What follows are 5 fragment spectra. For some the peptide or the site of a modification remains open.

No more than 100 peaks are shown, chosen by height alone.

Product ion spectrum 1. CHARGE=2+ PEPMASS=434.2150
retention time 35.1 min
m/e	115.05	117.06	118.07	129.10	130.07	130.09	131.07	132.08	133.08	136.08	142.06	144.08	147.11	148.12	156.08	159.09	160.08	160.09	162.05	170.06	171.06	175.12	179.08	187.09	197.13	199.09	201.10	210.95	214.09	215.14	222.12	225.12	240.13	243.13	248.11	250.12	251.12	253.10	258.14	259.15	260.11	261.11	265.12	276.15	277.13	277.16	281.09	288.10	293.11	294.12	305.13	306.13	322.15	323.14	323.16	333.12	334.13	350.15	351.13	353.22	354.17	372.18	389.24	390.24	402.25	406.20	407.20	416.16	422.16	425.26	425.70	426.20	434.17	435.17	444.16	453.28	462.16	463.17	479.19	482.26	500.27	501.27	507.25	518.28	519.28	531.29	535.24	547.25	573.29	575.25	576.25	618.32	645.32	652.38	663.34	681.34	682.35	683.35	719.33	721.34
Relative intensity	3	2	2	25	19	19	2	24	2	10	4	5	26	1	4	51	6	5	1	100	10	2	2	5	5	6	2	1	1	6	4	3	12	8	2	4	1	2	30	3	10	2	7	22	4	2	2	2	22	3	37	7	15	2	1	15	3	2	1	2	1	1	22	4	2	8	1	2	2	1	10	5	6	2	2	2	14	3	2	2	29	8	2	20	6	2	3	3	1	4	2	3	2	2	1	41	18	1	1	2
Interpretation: WYEIEK
Match confidence: confident, 99%
Error: -2.3 ppm | Observed mass: 866.415 Da
Fragment assignments: 129.10 (y1-H2O), 130.09 (y1-NH3), 136.08 (immonium Y), 147.11 (y1), 148.12 (y1 iso1), 159.09 (immonium W), 160.09 (immonium W iso1), 215.14 (EI-CO internal), 225.12 (EI-H2O internal), 243.13 (EI internal), 258.14 (y2-H2O), 259.15 (y2-H2O iso1), 265.12 (YE-CO internal), 276.15 (y2), 277.16 (y2 iso1), 293.11 (YE internal), 294.12 (YE internal iso1), 322.15 (a2), 350.15 (b2), 354.17 (EIE-H2O internal), 372.18 (EIE internal), 389.24 (y3), 390.24 (y3 iso1), 406.20 (YEI internal), 407.20 (YEI internal iso1), 425.70 (parent-NH3^2), 426.20 (parent-NH3^2 iso1), 479.19 (b3), 500.27 (y4-H2O), 501.27 (y4-H2O iso1), 518.28 (y4), 519.28 (y4 iso1), 535.24 (YEIE internal), 663.34 (y5-H2O), 681.34 (y5), 682.35 (y5 iso1), 683.35 (y5 iso2)

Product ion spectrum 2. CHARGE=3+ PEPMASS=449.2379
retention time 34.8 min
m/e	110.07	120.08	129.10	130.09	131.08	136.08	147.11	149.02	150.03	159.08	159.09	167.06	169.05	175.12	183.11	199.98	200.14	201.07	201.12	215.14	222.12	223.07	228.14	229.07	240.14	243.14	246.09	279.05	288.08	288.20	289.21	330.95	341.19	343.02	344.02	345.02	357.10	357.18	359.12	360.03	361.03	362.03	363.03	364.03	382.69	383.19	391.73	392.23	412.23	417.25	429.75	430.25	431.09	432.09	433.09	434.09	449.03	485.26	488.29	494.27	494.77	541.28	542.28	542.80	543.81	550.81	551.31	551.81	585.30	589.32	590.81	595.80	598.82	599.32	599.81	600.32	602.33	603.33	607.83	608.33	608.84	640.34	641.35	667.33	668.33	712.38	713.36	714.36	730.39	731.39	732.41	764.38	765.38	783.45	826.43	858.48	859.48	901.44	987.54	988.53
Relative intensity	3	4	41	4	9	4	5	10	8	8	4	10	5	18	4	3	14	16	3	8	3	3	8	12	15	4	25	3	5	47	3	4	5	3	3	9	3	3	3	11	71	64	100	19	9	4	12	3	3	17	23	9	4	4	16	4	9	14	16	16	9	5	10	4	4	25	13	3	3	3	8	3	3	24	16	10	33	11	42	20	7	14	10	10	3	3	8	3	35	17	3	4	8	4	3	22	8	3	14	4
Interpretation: MNLEKQNAELR
Match confidence: confident, 99%
Error: +7.3 ppm | Observed mass: 1344.692 Da
Fragment assignments: 175.12 (y1), 229.07 (b2-NH3), 246.09 (b2), 288.20 (y2), 289.21 (y2 iso1), 357.18 (NLE internal), 417.25 (y3), 429.75 (y7^2), 430.25 (y7^2 iso1), 485.26 (y8-H2O^2), 488.29 (y4), 494.27 (y8^2), 494.77 (y8^2 iso1), 550.81 (y9^2), 585.30 (y5-NH3), 598.82 (y10-H2O^2), 599.32 (y10-NH3^2), 602.33 (y5), 603.33 (y5 iso1), 607.83 (y10^2), 608.33 (y10^2 iso1), 608.84 (y10^2 iso2), 712.38 (y6-H2O), 713.36 (y6-NH3), 714.36 (y6-NH3 iso1), 730.39 (y6), 731.39 (y6 iso1), 858.48 (y7), 859.48 (y7 iso1)

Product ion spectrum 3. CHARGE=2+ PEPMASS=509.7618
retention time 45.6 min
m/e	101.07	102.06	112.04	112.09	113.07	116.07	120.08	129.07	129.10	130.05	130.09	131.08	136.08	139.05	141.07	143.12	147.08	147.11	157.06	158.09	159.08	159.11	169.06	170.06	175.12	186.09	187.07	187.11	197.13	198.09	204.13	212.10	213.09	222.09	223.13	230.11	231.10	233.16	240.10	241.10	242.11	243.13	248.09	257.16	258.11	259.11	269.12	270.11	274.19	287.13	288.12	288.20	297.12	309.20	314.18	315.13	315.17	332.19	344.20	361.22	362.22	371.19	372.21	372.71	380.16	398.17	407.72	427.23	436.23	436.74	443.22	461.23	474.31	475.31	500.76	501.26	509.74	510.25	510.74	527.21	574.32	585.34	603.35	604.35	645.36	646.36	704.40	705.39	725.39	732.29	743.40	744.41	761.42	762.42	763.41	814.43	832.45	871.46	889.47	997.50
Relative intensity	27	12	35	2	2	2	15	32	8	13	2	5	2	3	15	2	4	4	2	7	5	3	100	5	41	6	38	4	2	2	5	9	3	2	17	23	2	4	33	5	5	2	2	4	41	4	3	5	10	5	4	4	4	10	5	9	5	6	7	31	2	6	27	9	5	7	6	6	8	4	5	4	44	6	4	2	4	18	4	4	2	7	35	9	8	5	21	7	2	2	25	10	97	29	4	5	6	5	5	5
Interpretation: [Acetyl]-SGAGTELSVR
Match confidence: confident, 99%
Error: -0.0 ppm | Observed mass: 1017.509 Da
Fragment assignments: 101.07 (GA-CO internal), 102.06 (a1), 112.09 (immonium R-NH3), 129.07 (GA internal), 130.05 (b1), 158.09 (y1-NH3), 159.08 (a2), 159.11 (SV-CO internal), 169.06 (b2-H2O), 170.06 (b2-H2O iso1), 175.12 (y1), 186.09 (GAG internal), 187.07 (b2), 187.11 (SV internal), 213.09 (TE-H2O internal), 230.11 (a3), 231.10 (TE internal), 240.10 (b3-H2O), 241.10 (b3-H2O iso1), 243.13 (EL internal), 257.16 (y2-NH3), 258.11 (b3), 259.11 (b3 iso1), 270.11 (GTE-H2O internal), 274.19 (y2), 287.13 (a4), 288.12 (GTE internal), 297.12 (b4-H2O), 315.13 (b4), 344.20 (y3-NH3), 361.22 (y3), 362.22 (y3 iso1), 372.21 (y7-H2O^2), 372.71 (y7-H2O^2 iso1), 398.17 (b5-H2O), 407.72 (y8-H2O^2), 436.23 (y9-H2O^2), 436.74 (y9-H2O^2 iso1), 474.31 (y4), 475.31 (y4 iso1), 500.76 (parent-H2O^2), 501.26 (parent-H2O^2 iso1), 527.21 (b6-H2O), 585.34 (y5-H2O), 603.35 (y5), 604.35 (y5 iso1), 704.40 (y6), 705.39 (y6 iso1), 743.40 (y7-H2O), 744.41 (y7-H2O iso1), 761.42 (y7), 762.42 (y7 iso1), 832.45 (y8), 871.46 (y9-H2O), 889.47 (y9)

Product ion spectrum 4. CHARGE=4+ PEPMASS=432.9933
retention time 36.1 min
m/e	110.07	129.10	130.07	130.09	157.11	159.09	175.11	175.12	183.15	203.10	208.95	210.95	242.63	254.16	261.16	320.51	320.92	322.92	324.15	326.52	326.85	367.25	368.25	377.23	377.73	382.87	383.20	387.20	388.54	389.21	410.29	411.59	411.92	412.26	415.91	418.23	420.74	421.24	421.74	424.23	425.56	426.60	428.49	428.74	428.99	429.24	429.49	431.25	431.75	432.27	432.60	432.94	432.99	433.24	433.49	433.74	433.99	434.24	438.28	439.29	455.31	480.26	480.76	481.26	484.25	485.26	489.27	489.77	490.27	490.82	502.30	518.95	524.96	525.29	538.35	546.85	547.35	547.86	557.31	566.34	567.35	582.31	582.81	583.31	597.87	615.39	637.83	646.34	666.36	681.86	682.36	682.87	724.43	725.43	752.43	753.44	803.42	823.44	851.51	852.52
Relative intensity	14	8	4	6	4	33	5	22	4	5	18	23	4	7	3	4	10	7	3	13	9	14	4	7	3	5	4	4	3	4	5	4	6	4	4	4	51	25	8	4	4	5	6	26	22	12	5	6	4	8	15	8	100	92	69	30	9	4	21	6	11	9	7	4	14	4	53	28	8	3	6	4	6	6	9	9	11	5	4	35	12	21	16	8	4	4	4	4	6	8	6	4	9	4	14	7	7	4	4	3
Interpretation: RPIAQWHSLRPPDR
Match confidence: confident, 99%
Error: +6.3 ppm | Observed mass: 1727.944 Da
Fragment assignments: 110.07 (immonium H), 157.11 (y1-H2O), 159.09 (immonium W), 175.12 (y1), 242.63 (y4^2), 254.16 (b2), 324.15 (WH internal), 326.52 (y8^3), 326.85 (y8^3 iso1), 367.25 (b3), 368.25 (b3 iso1), 377.23 (y6^2), 377.73 (y6^2 iso1), 387.20 (y3), 388.54 (y9^3), 410.29 (a4), 415.91 (b10^3), 420.74 (y7^2), 421.24 (y7^2 iso1), 421.74 (y7^2 iso2), 428.49 (parent-H2O^4), 428.74 (parent-NH3^4), 428.99 (parent-NH3^4 iso1), 429.24 (parent-NH3^4 iso2), 429.49 (parent-NH3^4 iso3), 432.99 (parent^4), 433.24 (parent^4 iso1), 433.49 (parent^4 iso2), 433.74 (parent^4 iso3), 438.28 (b4), 439.29 (b4 iso1), 480.26 (y8-H2O^2), 484.25 (y4), 485.26 (y4 iso1), 489.27 (y8^2), 489.77 (y8^2 iso1), 490.27 (y8^2 iso2), 518.95 (b13^3), 524.96 (y13^3), 525.29 (y13^3 iso1), 538.35 (a5), 566.34 (b5), 567.35 (b5 iso1), 582.31 (y9^2), 582.81 (y9^2 iso1), 637.83 (y10-NH3^2), 646.34 (y10^2), 681.86 (y11^2), 682.36 (y11^2 iso1), 724.43 (a6), 725.43 (a6 iso1), 752.43 (b6), 753.44 (b6 iso1), 823.44 (y7-NH3)

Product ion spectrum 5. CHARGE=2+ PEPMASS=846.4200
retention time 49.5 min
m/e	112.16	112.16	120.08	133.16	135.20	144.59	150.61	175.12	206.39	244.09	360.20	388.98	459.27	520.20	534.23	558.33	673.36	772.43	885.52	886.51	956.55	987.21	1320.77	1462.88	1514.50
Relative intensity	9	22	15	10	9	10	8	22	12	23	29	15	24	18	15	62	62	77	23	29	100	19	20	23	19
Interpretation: GFGTDEQAIVDVVANR picked at isotope +1
Match confidence: leaning, 80%
Could also be: GFGTDEQ[Deamidated]AIVDVVANR [doubtful, 5%]
A deamidated peptide is hard to tell from a heavier isotope of the unmodified one.
Observed mass: 1690.825 Da (M+1 peak)
Fragment assignments, taking the likeliest candidate: 120.08 (immonium F), 175.12 (y1), 360.20 (y3), 459.27 (y4), 558.33 (y5), 673.36 (y6), 772.43 (y7), 885.52 (y8), 886.51 (y8 iso1), 956.55 (y9)

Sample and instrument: The origin of the sample is Homo sapiens. enzyme=trypsin. MS/MS fragmentation: HCD.